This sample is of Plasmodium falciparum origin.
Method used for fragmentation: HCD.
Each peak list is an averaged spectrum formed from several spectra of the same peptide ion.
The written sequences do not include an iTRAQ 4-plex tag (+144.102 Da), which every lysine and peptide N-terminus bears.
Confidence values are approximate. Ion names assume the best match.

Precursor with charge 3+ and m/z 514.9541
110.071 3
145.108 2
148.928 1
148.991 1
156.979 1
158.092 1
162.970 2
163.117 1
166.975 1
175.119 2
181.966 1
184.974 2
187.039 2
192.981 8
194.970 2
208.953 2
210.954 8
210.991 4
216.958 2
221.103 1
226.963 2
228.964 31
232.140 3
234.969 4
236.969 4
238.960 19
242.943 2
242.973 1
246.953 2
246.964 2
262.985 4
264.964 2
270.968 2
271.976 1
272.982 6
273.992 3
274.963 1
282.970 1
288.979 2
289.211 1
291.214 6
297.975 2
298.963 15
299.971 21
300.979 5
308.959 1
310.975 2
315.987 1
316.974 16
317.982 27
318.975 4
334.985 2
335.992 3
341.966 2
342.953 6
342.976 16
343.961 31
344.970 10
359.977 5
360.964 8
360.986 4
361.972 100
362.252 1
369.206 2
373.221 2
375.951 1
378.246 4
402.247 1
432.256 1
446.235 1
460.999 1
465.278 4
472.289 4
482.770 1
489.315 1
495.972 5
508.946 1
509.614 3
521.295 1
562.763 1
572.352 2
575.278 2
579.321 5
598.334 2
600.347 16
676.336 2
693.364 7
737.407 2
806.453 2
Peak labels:
y1 +K: 291.214
y2 +S: 378.246
y3 +S: 465.278
y4 +N: 579.321
y5 +N: 693.364
y6 +L: 806.453
b2 +VE: 373.221
b3 +V: 472.289
b4 +Q: 600.347
b5 +H: 737.407
b5^2: 369.206
b7^2 +LN: 482.770
y5-NH3: 676.336
a4: 572.352
precursor-H2O^3: 508.946
Imm-H: 110.071
cleaved tag: 145.108
Candidate: VEVQHLNNSSK (prob. 90%)